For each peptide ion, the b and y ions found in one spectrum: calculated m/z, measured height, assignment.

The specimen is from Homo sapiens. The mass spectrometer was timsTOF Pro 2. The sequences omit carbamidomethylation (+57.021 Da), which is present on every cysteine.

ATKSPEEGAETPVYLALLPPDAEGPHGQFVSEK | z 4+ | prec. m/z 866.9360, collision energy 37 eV
[
301.187 16 (b3+)
363.187 19 (y3+)
388.219 11 (b4+)
462.256 15 (y4+)
543.272 23 (y10++)
551.257 20 (b11++)
599.783 16 (b12++)
609.324 7 (y5+)
614.314 2 (b6+)
649.317 12 (b13++)
730.849 9 (b14++)
743.357 8 (b7+)
749.352 4 (y14++)
787.391 18 (b15++)
794.404 8 (y7+)
797.878 100 (y15++)
800.378 9 (b8+)
822.909 43 (b16++)
854.420 15 (y16++)
871.416 12 (b9+)
879.451 16 (b17++)
910.963 15 (y17++)
931.463 11 (y8+)
935.993 15 (b18++)
946.481 21 (y18++)
984.520 8 (b19++)
1000.458 13 (b10+)
1003.023 10 (y19++)
1084.555 12 (y20++)
1085.537 10 (y10+)
1090.560 10 (b21++)
1101.506 14 (b11+)
1182.615 9 (y22++)
1233.139 8 (y23++)
1285.617 2 (y12+)
1297.627 12 (b13+)
1297.661 13 (y24++)
1460.690 7 (b14+)
1497.697 4 (y14+)
1594.750 6 (y15+)
]

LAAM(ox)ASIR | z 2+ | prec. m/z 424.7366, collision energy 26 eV
[
288.203 16 (y2+)
403.201 12 (b4+)
561.270 10 (b6+)
664.345 100 (y6+)
674.354 12 (b7+)
735.382 97 (y7+)
]

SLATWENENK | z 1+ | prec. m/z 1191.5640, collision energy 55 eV
[
373.208 78 (b4+)
390.198 26 (y3+)
504.241 85 (y4+)
559.287 51 (b5+)
633.284 53 (y5+)
688.330 70 (b6+)
802.373 100 (b7+)
819.363 98 (y6+)
931.416 29 (b8+)
991.448 22 (y8+)
1045.458 88 (b9+)
]

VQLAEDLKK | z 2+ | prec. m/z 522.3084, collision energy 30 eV
[
228.134 9 (b2+)
275.208 11 (y2+)
341.218 6 (b3+)
388.292 9 (y3+)
412.255 2 (b4+)
503.319 4 (y4+)
541.298 13 (b5+)
632.361 23 (y5+)
656.325 3 (b6+)
703.398 47 (y6+)
769.409 2 (b7+)
816.483 100 (y7+)
897.504 8 (b8+)
944.541 8 (y8+)
]

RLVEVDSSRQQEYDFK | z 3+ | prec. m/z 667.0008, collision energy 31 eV
[
294.181 14 (y2+)
409.208 33 (y3+)
572.271 27 (y4+)
585.815 28 (b10++)
644.302 48 (y10++)
701.815 40 (y11++)
712.399 44 (b6+)
714.365 70 (b12++)
799.431 24 (b7+)
853.411 100 (b14++)
865.405 38 (y14++)
926.945 26 (b15++)
]

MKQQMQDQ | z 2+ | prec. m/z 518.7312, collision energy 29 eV
[
260.143 71 (b2+)
262.103 97 (y2+)
388.201 58 (b3+)
390.162 63 (y3+)
516.260 94 (b4+)
521.202 91 (y4+)
647.300 79 (b5+)
649.261 90 (y5+)
775.359 56 (b6+)
777.320 73 (y6+)
890.386 100 (b7+)
905.415 28 (y7+)
]

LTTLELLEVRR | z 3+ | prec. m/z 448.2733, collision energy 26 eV
[
280.169 20 (y4++)
393.253 21 (y6++)
429.271 14 (b4+)
430.288 19 (y3+)
457.775 23 (y7++)
514.317 56 (y8++)
558.313 14 (b5+)
559.331 21 (y4+)
564.840 91 (y9++)
584.850 19 (b10++)
615.364 100 (y10++)
671.397 22 (b6+)
672.415 36 (y5+)
785.499 24 (y6+)
914.542 10 (y7+)
1012.592 17 (b9+)
1027.626 7 (y8+)
]